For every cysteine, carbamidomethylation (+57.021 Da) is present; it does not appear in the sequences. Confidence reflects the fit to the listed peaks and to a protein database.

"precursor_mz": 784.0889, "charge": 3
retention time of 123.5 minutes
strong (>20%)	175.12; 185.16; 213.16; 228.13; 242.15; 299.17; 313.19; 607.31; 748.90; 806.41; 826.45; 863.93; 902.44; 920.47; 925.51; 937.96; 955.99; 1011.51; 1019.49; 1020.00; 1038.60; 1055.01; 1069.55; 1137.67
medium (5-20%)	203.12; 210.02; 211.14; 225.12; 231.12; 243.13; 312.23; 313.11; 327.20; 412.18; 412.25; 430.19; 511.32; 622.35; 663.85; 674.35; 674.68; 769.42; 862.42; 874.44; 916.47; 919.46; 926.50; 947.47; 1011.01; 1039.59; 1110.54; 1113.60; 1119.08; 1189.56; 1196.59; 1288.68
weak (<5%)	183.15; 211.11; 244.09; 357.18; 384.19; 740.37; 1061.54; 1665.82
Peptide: IVVQALDDGLLPAEHLGRYDR (very high, 99%)
Molecular formula: C104H168N30O32; Calculated mass: 2349.2441 Da; Error: +0.3 ppm; Matched intensity: 55%; From protein: Pyochelin synthetase PchE (pchE, G3XCV2); Residues: 1176-1196
Peaks accounted for: y1 175.12; y7 916.47; y10++ 607.31; y11++ 663.85; y13++ 748.90; y14++ 806.41; y15++ 863.93; y16++ 920.47; y17++ 955.99; y19++ 1069.55; y20++ 1119.08; b2 213.16; b3 312.23; b5 511.32; y10-NH3 1196.59; y17-NH3++ 947.47; y18-H2O++ 1011.01; y18-NH3++ 1011.51; a2 185.16; int LP-CO 183.15; int LP 211.14; int VQ 228.13; int VQA 299.17; int QAL 313.19; int VVQ 327.20; int VQAL 412.25

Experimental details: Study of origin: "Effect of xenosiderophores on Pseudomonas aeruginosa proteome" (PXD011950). Origin (species): Pseudomonas aeruginosa PAO1. Recorded for this sample: strain: PAO1; material: cell lysate; medium: iron-starvation medium. The enzyme used for digestion was trypsin. Data were collected on Q Exactive.